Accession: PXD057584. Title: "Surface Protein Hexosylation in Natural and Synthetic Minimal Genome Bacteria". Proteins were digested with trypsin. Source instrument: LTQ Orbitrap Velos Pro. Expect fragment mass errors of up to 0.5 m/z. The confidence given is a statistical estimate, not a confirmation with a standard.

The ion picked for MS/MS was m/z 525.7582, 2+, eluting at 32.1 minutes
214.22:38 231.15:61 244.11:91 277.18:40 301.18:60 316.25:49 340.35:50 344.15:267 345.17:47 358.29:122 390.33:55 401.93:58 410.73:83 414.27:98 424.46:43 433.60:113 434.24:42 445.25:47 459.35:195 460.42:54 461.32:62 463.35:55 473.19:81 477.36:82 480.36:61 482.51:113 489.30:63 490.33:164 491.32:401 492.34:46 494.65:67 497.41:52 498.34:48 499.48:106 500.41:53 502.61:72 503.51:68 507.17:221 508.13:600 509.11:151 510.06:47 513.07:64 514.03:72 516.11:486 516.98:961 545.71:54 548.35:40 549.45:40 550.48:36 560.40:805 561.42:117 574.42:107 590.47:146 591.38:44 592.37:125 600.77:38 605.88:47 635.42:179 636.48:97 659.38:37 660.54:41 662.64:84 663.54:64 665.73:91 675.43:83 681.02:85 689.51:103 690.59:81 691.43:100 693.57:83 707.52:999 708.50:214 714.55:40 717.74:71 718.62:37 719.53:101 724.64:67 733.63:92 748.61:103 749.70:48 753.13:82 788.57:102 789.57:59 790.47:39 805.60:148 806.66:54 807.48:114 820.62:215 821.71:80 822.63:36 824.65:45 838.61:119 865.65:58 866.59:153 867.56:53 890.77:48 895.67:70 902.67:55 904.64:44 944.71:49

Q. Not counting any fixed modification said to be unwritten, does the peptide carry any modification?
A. No modification to report.

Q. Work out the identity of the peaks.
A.
707.52,y6
516.98,parent-H2O^2
560.40,y5
491.32,b4
344.15,b3
820.62,y7
708.50,y6 M+1
459.35,y4
592.37,b5
358.29,y3
561.42,y5 M+1
807.48,b7
574.42,b5-H2O
675.43,b6-H2O
821.71,y7 M+1
231.15,b2
463.35,a4
460.42,y4 M+1
316.25,a3
492.34,b4 M+1
904.64,b8

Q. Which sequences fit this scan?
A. DDLFTTNPK
Match confidence: 0.99

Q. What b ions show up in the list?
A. b2, b3, b4, b5, b7 and b8.